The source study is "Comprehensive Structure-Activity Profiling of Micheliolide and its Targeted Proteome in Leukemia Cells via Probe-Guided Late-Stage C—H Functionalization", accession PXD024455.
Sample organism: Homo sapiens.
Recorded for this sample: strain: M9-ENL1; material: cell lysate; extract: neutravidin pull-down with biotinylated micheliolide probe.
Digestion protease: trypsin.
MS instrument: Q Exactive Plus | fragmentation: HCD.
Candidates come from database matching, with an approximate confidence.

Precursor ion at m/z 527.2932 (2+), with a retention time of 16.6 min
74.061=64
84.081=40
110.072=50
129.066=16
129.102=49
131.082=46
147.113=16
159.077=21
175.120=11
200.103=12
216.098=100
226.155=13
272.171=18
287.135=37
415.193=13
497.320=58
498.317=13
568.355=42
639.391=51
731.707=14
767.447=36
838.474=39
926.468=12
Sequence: TNAQAAPKPR 99%
Mods: none
Precursor mass error: -0.8 ppm
Matched intensity: 69%
Bonds covered: 7 of 9
Source protein: Microtubule-associated protein 1S (MAP1S, Q66K74)
Stretches of unproven order: T1-N2, P7-K8
Labelled peaks:
a1: 74.061
immonium K-NH3: 84.081
y1: 175.120
internal AQ: 200.103
b2: 216.098
internal PK: 226.155
y2: 272.171
b3: 287.135
b4: 415.193
y4: 497.320
y5: 568.355
y6: 639.391
y7: 767.447
y8: 838.474